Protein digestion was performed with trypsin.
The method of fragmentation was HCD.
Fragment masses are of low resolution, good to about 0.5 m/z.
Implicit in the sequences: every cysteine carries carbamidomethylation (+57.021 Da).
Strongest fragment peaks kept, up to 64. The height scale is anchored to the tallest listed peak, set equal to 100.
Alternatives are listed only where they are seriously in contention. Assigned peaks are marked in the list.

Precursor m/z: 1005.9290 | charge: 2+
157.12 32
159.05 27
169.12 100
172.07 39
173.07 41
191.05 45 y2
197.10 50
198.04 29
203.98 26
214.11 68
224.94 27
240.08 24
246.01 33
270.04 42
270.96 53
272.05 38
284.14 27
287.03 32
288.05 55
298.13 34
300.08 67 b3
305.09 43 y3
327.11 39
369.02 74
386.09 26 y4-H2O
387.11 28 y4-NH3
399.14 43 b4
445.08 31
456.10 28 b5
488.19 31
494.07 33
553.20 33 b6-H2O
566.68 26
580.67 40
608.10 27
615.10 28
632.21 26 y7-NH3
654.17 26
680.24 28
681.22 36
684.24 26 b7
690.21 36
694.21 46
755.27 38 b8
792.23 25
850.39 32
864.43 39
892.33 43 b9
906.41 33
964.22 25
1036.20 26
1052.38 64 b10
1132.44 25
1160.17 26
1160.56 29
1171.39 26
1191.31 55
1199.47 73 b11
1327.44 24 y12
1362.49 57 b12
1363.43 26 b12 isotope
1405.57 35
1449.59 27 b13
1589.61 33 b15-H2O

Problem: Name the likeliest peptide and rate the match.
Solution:
1) SDPVGDLAHCFYSGTVNGD | almost certain, 99%

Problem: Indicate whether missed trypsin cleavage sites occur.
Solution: No missed sites.

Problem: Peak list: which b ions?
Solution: b3, b4, b5, b7, b8, b9, b10, b11, b12 and b13.

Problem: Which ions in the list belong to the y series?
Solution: y2, y3 and y12.